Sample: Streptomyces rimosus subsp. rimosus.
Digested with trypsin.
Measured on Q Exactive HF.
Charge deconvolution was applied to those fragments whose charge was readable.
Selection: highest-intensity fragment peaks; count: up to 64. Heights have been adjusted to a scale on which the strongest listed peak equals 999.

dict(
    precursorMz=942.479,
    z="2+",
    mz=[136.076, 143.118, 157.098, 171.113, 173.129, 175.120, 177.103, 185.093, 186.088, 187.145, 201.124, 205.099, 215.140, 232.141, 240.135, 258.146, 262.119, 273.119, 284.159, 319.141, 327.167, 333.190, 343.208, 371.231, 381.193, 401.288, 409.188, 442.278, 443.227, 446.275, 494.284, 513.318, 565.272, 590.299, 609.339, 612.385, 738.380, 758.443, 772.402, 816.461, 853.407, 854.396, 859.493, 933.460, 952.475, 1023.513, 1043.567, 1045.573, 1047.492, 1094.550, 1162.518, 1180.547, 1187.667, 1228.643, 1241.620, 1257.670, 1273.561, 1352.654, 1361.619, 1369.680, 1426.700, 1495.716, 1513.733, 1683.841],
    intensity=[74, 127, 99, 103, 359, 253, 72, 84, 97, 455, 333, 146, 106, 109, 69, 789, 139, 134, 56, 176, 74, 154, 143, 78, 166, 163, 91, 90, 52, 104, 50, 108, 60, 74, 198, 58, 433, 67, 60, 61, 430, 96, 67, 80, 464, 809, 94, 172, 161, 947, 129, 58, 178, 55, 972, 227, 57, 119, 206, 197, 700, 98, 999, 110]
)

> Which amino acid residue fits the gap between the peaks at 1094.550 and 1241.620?
Subtraction gives 147.070, which matches the residue mass of phenylalanine (F) (147.068).

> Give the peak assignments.
y1 (175.120); y2 (232.141); y3 (333.190); y4 (446.275); y5 (609.339); y6 (738.380); y7 (853.407); y8 (952.475); y9 (1023.513); y10 (1094.550); y11 (1241.620); y12 (1369.680); y13 (1426.700); y14 (1513.733); y16 (1683.841); b2 (201.124); b3 (258.146); b4 (371.231); y12-NH3 (1352.654); y14-H2O (1495.716); b3-H2O (240.135); b8-H2O (772.402); a2 (173.129); int IG-CO (143.118); int IG (171.113); int GQ (186.088); int LT-CO (187.145); int LT (215.140); int SGQ (273.119); Imm-Y (136.076)

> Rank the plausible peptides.
SIGLSGQFAAVDEYLTGR (0.99)

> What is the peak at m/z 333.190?
m/z 333.190: y3, the last 3 residues (TGR), charge 1+.

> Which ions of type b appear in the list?
b2, b3 and b4.

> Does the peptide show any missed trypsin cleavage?
Zero missed sites.

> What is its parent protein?
Daunorubicin/doxorubicin resistance ATP-binding protein DrrA (drrA5, A0ABY3YZU4), residues 78 to 95.